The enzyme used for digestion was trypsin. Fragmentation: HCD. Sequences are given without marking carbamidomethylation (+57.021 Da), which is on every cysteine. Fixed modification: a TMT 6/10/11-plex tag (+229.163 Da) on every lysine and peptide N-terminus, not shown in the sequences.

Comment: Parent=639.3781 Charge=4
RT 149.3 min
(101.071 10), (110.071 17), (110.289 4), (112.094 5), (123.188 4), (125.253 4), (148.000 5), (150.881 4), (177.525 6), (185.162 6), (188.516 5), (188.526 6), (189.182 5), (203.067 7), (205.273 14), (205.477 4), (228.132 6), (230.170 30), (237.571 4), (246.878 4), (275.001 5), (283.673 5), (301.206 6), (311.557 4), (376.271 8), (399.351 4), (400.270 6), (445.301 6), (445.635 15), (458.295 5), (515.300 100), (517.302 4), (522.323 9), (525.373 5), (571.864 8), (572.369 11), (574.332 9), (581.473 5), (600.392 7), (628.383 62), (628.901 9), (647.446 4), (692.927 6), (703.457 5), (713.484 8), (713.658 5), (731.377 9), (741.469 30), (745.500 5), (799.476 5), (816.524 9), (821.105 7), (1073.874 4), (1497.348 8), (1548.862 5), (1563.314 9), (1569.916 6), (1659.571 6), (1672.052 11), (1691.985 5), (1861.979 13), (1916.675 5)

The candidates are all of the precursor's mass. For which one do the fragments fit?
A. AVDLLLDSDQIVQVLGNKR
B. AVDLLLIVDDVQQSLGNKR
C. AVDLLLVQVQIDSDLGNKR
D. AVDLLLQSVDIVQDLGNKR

Answer A: AVDLLLDSDQIVQVLGNKR. b and y ions matched in the spectrum: 10 for A, 7 for B, 7 for C and 7 for D.

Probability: 0.99
Peaks accounted for: 101.071: imm Q, 203.067: internal-DS, 228.132: internal-VQ, 230.170: intact tag, 301.206: b1, 400.270: b2, 458.295: y6^2, 515.300: b3, 522.323: y7^2, 571.864: y8^2, 572.369: y8^2 M+1, 600.392: a4, 628.383: b4, 703.457: y4, 741.469: b5, 799.476: y5-NH3, 816.524: y5